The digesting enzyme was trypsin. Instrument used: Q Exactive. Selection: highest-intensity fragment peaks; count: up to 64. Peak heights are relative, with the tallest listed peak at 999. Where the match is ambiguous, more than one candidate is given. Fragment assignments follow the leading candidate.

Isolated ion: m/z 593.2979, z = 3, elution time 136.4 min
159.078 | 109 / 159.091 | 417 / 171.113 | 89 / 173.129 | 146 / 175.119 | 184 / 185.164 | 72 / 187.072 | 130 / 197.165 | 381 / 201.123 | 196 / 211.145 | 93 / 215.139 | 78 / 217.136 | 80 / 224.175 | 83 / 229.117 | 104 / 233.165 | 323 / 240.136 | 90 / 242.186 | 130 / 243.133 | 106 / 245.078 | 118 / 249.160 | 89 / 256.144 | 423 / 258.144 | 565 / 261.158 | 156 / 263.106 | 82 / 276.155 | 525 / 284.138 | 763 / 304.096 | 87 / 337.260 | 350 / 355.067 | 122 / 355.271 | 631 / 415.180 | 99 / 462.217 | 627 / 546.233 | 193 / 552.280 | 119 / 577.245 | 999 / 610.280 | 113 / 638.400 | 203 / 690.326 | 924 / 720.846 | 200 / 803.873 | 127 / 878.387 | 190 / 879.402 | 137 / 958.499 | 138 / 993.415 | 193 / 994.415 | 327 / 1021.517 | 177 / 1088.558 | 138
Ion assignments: 159.078 is internal DA-CO; 159.091 is immonium W; 187.072 is internal DA; 201.123 is internal LD-CO; 211.145 is internal LP; 224.175 is b2-H2O; 229.117 is internal LD; 242.186 is b2; 245.078 is internal DE; 256.144 is internal PW-CO; 258.144 is y2-H2O; 276.155 is y2; 284.138 is internal PW; 304.096 is internal DGM; 337.260 is b3-H2O; 355.271 is b3; 415.180 is internal LDAD; 462.217 is y4; 546.233 is internal PWFD; 577.245 is y5; 638.400 is b5; 690.326 is y6; 878.387 is y8; 993.415 is y9; 1088.558 is b9
Candidates, best first:
* KLLPWFDGMLDADEK (confidence 0.99)
Chemical formula: C82H124N18O24S
Calculated mass: 1776.8757 Da
Mass error: -2.1 ppm
Intensity explained: 71%
Backbone bonds with an ion: 9 of 14
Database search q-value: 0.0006